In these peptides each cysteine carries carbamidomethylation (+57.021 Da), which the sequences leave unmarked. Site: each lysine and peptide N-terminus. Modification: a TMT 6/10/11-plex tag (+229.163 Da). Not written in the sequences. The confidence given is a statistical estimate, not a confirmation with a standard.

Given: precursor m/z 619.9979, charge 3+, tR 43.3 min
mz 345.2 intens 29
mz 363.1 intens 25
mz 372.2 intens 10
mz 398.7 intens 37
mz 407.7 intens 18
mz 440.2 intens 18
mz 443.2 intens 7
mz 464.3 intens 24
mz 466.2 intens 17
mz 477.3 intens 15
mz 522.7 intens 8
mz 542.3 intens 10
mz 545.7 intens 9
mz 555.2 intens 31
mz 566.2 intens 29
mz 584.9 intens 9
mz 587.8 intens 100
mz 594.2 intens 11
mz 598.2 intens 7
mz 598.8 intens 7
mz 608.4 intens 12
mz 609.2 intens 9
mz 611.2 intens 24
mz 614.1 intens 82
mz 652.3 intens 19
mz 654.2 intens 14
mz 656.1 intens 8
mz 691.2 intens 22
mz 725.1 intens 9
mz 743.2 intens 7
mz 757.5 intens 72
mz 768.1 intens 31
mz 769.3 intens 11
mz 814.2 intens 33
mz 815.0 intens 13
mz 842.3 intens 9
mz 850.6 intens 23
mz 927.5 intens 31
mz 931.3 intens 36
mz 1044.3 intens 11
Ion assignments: 614.1 [precursor-H2O+++], 757.5 [y14++], 931.3 [y8], 814.2 [b7], 555.2 [y5], 768.1 [y7], 927.5 [b8], 464.3 [b8++], 652.3 [b11++], 440.2 [y4], 466.2 [y8++], 654.2 [y6], 1044.3 [y9], 769.3 [y7 M+1], 542.3 [b4], 545.7 [b9++], 842.3 [b15++], 522.7 [y9++], 656.1 [b5], 443.2 [b3], 743.2 [b6]
Best hit: GGVVNSALYNVDAGHR (confidence 99%)
Precursor error: +1.2 ppm
Share of listed intensity explained: 55%
Bond coverage: 12 of 15
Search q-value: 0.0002
Source protein: Prohibitin 1 (Phb1, P67778)
Stretches of unproven order: G1-G2, A13-H15

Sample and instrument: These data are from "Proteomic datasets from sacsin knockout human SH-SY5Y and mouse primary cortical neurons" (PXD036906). Sample origin: Mus musculus. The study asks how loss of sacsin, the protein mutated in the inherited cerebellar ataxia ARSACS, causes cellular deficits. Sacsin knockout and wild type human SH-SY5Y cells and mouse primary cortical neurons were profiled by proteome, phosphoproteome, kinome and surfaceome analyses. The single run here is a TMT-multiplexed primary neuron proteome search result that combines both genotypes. Cleavage enzyme: trypsin. Fragmentation mode: CID. Low-resolution MS/MS; allow 0.5 m/z on fragment masses.